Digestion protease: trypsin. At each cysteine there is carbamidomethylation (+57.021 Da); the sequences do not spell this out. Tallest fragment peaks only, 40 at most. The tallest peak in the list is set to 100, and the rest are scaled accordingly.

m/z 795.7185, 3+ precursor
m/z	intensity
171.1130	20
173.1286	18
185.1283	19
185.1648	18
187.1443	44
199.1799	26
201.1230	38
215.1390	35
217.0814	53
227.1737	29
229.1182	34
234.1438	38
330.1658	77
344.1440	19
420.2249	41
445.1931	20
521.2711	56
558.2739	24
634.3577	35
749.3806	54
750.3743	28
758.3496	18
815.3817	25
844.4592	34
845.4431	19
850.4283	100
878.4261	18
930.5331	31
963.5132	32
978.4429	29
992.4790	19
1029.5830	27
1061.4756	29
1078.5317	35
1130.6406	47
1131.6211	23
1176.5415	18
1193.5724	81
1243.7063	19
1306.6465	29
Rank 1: TDILDEAGYTIDDLTDITWSK
Match confidence: 99%
Not ruled out: -
Chemical formula: C105H161N23O40 | Precursor mass error: +2.7 ppm | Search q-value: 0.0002 | Observed mass: 2384.134 Da
Marked peaks:
171.1130	20	?
173.1286	18	?
185.1283	19	?
185.1648	18	?
187.1443	44	int(TI-28)
199.1799	26	int(IL-28)
201.1230	38	int(DI-28)
215.1390	35	int(TI)
217.0814	53	b2
227.1737	29	int(IL)
229.1182	34	int(DI)
234.1438	38	y2
330.1658	77	b3
344.1440	19	int(IDD)
420.2249	41	y3
445.1931	20	int(TIDD)
521.2711	56	y4
558.2739	24	b5
634.3577	35	y5
749.3806	54	y6
750.3743	28	?
758.3496	18	b7
815.3817	25	b8
844.4592	34	?
845.4431	19	?
850.4283	100	y7
878.4261	18	?
930.5331	31	?
963.5132	32	y8
978.4429	29	b9
992.4790	19	?
1029.5830	27	?
1061.4756	29	b10-18
1078.5317	35	y9
1130.6406	47	?
1131.6211	23	?
1176.5415	18	y10-17
1193.5724	81	y10
1243.7063	19	?
1306.6465	29	y11